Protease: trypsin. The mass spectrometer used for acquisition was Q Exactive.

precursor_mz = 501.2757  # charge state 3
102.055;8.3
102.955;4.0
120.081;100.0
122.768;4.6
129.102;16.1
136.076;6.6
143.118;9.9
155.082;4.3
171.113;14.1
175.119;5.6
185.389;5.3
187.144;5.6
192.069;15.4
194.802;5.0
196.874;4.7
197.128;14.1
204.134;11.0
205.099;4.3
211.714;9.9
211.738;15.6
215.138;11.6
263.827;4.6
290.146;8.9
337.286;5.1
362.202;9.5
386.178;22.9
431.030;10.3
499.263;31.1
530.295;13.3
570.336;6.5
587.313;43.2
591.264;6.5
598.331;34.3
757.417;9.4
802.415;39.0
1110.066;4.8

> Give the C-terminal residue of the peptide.
Lysine (K)

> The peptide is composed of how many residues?
The peptide is 15 residues long.

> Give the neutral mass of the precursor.
That works out to 1500.805 Da: (m/z − 1.00728) × 3.

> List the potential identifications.
RNDLVFGIGPAGTGK - 99%

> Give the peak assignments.
120.081 (Imm-F) | 129.102 (y1-H2O) | 143.118 (int(GI-CO)) | 155.082 (int(GP)) | 171.113 (int(GI)) | 204.134 (y2) | 205.099 (int(FG)) | 362.202 (y4) | 386.178 (b3) | 499.263 (b4) | 530.295 (y6) | 570.336 (a5) | 587.313 (y7) | 598.331 (b5) | 757.417 (y9) | 802.415 (b7)

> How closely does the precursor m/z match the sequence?
With a calculated m/z of 501.2756, the error comes to +0.3 ppm.

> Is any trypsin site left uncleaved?
The enzyme failed to cut after R1, giving a count of 1.

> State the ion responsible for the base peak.
m/z 120.081, ion Imm-F, the immonium ion of phenylalanine.